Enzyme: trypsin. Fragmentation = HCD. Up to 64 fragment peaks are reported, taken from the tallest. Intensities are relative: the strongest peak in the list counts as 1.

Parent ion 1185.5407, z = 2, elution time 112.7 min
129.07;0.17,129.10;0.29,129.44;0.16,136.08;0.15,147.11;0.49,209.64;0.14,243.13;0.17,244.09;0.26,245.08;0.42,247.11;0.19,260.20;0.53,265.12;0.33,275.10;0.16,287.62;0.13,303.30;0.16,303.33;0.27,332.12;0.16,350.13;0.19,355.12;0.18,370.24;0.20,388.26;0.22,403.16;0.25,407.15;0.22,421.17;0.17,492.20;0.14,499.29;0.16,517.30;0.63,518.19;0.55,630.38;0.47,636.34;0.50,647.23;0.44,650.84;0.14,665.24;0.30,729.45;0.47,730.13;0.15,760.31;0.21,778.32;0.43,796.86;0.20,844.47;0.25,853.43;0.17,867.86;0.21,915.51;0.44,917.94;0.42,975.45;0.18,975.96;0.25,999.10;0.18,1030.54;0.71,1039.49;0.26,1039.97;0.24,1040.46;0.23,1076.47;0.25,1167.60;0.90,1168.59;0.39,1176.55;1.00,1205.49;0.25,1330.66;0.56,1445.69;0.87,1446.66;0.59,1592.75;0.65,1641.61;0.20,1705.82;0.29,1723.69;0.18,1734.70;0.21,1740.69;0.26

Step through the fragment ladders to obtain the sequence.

A neutral mass of 2369.067 Da follows from the precursor at m/z 1185.5407 with charge 2+.

y series, read from the C-terminus, beginning at water plus a proton (19.018):
y1 147.11: +128.09 = K
y2 260.20: +113.09 = L/I
y3 388.26: +128.06 = Q
y4 517.30: +129.04 = E
y5 630.38: +113.08 = L/I
y6 729.45: +99.07 = V
y7 844.47: +115.02 = D
y8 915.51: +71.04 = A
y9 1030.54: +115.03 = D
y10 1167.60: +137.06 = H
y11 1330.66: +163.06 = Y
y12 1445.69: +115.03 = D
y13 1592.75: +147.06 = F
y14 1705.82: +113.07 = L/I
Delta (MH+ - last y): 664.25 = an unresolved gap

Start at 1.007 (a proton) and follow the b series from the N-terminus:
b? 350.13: +349.12 = a gap that may be W + Y (this step gives no order)
b? 421.17: +71.04 = A
b? 665.24: +244.07 = a gap that may be D + E, or M(+15.99) + P (this step gives no order)
b? 778.32: +113.08 = L/I
b? 1641.61: +863.29 = an unresolved gap
b? 1740.69: +99.08 = V

Combined: [gap 349.12]A[gap 244.07]LFDYHDADVLEQLK. These steps give only the mass of each gap. Any L could be I.

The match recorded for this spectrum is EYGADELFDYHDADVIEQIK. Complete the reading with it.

- EYG: calculated 349.127, observed 349.12
- DE: calculated 244.070, observed 244.07
Its calculated mass is 2369.070 Da, and the precursor gives 2369.067.

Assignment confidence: near certain, 99%
Peak annotations: 1176.55: parent-18^2+; 1167.60: y10; 1445.69: y12; 1030.54: y9; 1592.75: y13; 517.30: y4; 1330.66: y11; 518.19: b5-18; 260.20: y2; 147.11: y1; 729.45: y6; 630.38: y5; 647.23: b6-18; 915.51: y8; 778.32: b7; 245.08: internal-DE; 917.94: y15^2+; 265.12: a2; 665.24: b6; 1705.82: y14; 129.10: y1-18; 1740.69: b15; 244.09: internal-GAD; 1039.49: y18^2+; 403.16: b4-18; 844.47: y7; 975.96: y16^2+ iso1; 407.15: internal-YGAD; 388.26: y3; 760.31: b7-18; 1641.61: b14; 370.24: y3-18; 350.13: b3; 975.45: y16^2+; 853.43: y14^2+; 129.07: internal-GA; 243.13: internal-EL; 421.17: b4; 332.12: b3-18; 275.10: b2-18; 499.29: y4-18; 136.08: immonium Y